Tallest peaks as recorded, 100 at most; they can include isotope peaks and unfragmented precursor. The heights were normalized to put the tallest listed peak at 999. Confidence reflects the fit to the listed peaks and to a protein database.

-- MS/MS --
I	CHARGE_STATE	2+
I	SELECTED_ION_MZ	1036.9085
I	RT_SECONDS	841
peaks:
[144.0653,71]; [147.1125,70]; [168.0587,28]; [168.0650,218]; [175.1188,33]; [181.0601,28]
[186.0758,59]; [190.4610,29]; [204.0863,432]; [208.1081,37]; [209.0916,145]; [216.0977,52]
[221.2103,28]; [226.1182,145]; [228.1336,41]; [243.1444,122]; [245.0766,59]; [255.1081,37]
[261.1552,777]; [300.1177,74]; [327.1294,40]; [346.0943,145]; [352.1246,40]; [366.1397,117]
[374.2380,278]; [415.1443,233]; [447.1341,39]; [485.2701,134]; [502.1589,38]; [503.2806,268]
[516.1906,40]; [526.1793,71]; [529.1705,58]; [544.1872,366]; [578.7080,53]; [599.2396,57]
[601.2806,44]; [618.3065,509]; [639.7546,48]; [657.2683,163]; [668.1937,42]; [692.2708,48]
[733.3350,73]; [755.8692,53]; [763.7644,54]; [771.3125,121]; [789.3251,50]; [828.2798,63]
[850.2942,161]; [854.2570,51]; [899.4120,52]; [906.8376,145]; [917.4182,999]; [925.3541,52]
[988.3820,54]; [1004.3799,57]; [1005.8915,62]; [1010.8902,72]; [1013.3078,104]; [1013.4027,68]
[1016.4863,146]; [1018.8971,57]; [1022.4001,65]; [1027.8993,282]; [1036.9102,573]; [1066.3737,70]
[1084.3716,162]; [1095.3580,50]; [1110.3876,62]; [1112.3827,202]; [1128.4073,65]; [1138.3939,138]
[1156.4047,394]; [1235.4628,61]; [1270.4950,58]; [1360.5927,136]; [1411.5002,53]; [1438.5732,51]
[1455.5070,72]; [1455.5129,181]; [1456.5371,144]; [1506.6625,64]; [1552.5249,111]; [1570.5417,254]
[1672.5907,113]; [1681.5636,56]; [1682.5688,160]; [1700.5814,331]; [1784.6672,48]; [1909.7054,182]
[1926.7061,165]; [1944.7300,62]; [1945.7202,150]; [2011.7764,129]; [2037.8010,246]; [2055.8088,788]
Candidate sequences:
- GSQNTEGESEVPSDDEINK with a calcium ion in place of two protons (+37.947 Da); the site is not settled (prob. 90%)
Peak annotations: 147.11: y(1)+ +K, 261.16: y(2)+ +N, 374.24: y(3)+ +I, 503.28: y(4)+ +E, 618.31: y(5)+ +D, 733.34: y(6)+ +D, 917.42: y(8)+ +PS, 1016.49: y(9)+ +V, 1156.40: b(11)+, 1455.51: b(14)+ +PSD, 1570.54: b(15)+ +D, 1926.71: b(18)+ +EIN, 243.14: y(2)-H2O+, 485.27: y(4)-H2O+, 601.28: y(5)-NH3+, 899.41: y(8)-H2O+, 255.11: b(3)-H2O+, 599.24: b(6)-H2O+, 1138.39: b(11)-H2O+, 1552.52: b(15)-H2O+, 1681.56: b(16)-H2O+, 1682.57: b(16)-NH3+, 1128.41: a(11)+, 1027.90: precursor-H2O++, 1036.91: precursor++, 216.10: internal-SQ, 228.13: internal-IN, 245.08: internal-DE, 300.12: internal-PSD, 415.14: internal-PSDD, 447.13: internal-SDDE, 544.19: internal-PSDDE, 657.27: internal-PSDDEI

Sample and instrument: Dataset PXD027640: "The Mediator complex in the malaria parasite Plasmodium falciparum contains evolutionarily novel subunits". Biological source: Plasmodium falciparum 3D7. Experimental condition: strain: 3D7; genotype: PfMed31 HA-tagged; treatment: bait: PfMed31-HA. Proteins were cut into peptides with trypsin. Spectra were acquired on Q Exactive.